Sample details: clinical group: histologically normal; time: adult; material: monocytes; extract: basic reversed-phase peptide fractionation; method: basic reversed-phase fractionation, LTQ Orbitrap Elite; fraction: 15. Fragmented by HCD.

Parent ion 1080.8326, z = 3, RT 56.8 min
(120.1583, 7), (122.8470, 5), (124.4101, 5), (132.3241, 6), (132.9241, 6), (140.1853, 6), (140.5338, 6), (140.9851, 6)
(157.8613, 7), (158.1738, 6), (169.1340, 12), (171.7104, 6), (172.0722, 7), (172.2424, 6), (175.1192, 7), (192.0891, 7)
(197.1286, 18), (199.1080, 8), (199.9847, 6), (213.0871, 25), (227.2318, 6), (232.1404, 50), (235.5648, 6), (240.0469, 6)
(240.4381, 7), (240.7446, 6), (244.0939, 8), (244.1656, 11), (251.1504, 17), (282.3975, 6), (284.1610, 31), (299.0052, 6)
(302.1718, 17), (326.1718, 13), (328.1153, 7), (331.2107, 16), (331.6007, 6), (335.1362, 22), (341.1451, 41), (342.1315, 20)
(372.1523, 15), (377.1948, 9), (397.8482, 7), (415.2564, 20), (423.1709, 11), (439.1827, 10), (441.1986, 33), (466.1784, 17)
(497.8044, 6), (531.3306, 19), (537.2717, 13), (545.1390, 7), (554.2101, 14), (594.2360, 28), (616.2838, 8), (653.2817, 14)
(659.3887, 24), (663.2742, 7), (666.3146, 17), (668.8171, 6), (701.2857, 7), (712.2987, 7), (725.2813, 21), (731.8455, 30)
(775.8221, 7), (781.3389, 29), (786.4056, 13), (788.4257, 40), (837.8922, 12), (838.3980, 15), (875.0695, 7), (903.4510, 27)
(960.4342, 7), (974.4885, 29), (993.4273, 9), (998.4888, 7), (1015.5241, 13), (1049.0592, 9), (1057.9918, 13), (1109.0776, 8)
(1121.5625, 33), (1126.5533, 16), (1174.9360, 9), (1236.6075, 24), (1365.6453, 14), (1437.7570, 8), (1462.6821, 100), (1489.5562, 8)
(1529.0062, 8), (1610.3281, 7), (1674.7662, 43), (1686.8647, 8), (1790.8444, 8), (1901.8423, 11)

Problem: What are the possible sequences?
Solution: STLIQDQPDQPVEDPDPEDFADEQSLVGR
Conf.: 99%

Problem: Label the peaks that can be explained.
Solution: 175.1192 = y1; 232.1404 = y2; 331.2107 = y3; 531.3306 = y5; 659.3887 = y6; 788.4257 = y7; 903.4510 = y8; 974.4885 = y9; 1121.5625 = y10; 1236.6075 = y11; 1365.6453 = y12; 1462.6821 = y13; 731.8455 = y13++; 1674.7662 = y15; 837.8922 = y15++; 1057.9918 = y19++; 302.1718 = b3; 415.2564 = b4; 786.4056 = b7; 998.4888 = b9; 1126.5533 = b10; 284.1610 = b3-H2O; 169.1340 = internal PV-CO; 197.1286 = internal PV; 213.0871 = internal PD; 244.0939 = internal QD; 326.1718 = internal PVE; 328.1153 = internal DPD; 341.1451 = internal DQP; 342.1315 = internal EDP; 372.1523 = internal QDQ; 439.1827 = internal PDPE; 441.1986 = internal PVED; 537.2717 = internal PDQPV; 554.2101 = internal PDPED; 653.2817 = internal PVEDPD; 666.3146 = internal PDQPVE; 838.3980 = y15++ isotope

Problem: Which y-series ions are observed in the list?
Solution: y1, y2, y3, y5, y6, y7, y8, y9, y10, y11, y12, y13, y15 and y19.

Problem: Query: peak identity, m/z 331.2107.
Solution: You are looking at y3 at m/z 331.2107, which corresponds to the last 3 residues (VGR), charge 1+.

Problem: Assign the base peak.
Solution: The peak at m/z 1462.6821 is y13: the last 13 residues (PEDFADEQSLVGR), charge 1+.

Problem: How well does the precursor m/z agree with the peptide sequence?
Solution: The theoretical value, m/z 1080.8320, yields a relative error of +0.5 ppm.